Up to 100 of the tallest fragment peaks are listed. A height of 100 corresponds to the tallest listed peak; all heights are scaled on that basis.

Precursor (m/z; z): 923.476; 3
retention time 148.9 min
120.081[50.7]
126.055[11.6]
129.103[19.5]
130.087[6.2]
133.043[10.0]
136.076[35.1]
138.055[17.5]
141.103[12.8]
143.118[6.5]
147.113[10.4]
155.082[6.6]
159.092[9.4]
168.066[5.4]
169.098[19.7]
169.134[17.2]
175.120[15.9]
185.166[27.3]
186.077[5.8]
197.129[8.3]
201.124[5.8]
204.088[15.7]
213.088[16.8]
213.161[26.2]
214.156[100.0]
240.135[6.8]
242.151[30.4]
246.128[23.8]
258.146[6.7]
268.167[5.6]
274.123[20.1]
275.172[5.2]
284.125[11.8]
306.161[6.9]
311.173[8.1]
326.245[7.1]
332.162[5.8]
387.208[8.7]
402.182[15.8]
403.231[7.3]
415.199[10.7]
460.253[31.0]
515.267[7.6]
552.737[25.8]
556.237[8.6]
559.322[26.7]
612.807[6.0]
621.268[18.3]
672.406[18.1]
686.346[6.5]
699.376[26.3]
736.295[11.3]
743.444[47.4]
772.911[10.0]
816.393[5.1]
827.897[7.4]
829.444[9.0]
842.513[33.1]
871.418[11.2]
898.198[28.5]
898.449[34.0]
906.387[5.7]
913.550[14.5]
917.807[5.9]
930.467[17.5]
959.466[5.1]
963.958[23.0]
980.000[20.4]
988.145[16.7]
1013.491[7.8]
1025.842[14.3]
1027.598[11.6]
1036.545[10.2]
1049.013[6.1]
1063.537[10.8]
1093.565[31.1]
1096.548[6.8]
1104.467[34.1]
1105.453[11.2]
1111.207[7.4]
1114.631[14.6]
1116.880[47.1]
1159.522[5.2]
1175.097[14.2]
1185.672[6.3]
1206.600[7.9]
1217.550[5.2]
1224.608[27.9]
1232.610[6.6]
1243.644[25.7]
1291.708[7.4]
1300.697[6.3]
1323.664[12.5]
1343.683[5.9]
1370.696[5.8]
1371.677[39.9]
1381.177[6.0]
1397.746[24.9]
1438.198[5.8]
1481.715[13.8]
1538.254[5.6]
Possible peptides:
1. VIIWGN(deam)HSSTQFPDASNAVAIVGGAQK	90%
PTMs: deamidation on N6
Elemental formula: C123H190N34O39
Theoretical neutral mass: 2767.3929 Da
Matched intensity: 42%
Cleavages seen: 18 of 26
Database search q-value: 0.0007
Order taken from the database: V1-I2, W4-T10, G24-A25
Fragment ions: {"immonium F": 120.081, "y1-H2O": 129.103, "y1-NH3": 130.087, "y1": 147.113, "immonium W": 159.092, "a2": 185.166, "b2": 213.161, "int. AVA": 242.151, "y2-NH3": 258.146, "y2": 275.172, "int. PDA": 284.125, "b3": 326.245, "y4": 403.231, "y5": 460.253, "int. PDASNA": 556.237, "y6": 559.322, "b11²⁺": 612.807, "y7": 672.406, "b12²⁺": 686.346, "y15²⁺": 699.376, "y8": 743.444, "y16²⁺": 772.911, "b15²⁺": 827.897, "y9": 842.513, "b16²⁺": 871.418, "y10": 913.550, "parent-NH3³⁺": 917.807, "b18²⁺": 963.958, "b19²⁺": 1013.491, "y11": 1027.598, "b20²⁺": 1049.013, "b10": 1096.548, "y12": 1114.631, "y13": 1185.672, "b11-H2O": 1206.600, "b11": 1224.608, "y14": 1300.697, "a12": 1343.683, "b12": 1371.677, "y15": 1397.746}

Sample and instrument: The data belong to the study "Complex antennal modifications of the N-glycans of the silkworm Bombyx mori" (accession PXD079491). Biological source: Bombyx mori. The study characterises the N-glycome and N-glycoproteome of the silkworm Bombyx mori larvae and pupae, including virus-susceptible and virus-resistant strains, and finds glucuronylated and phosphorylcholine-modified glycans. The deposited run is a HILIC-enriched tryptic glycopeptide sample used to identify which proteins carry these glycans. Sample details: extract: HILIC glycopeptide enrichment, trypsin in-solution digest. enzyme=trypsin. The instrument was Q Exactive HF, and the fragmentation method was HCD.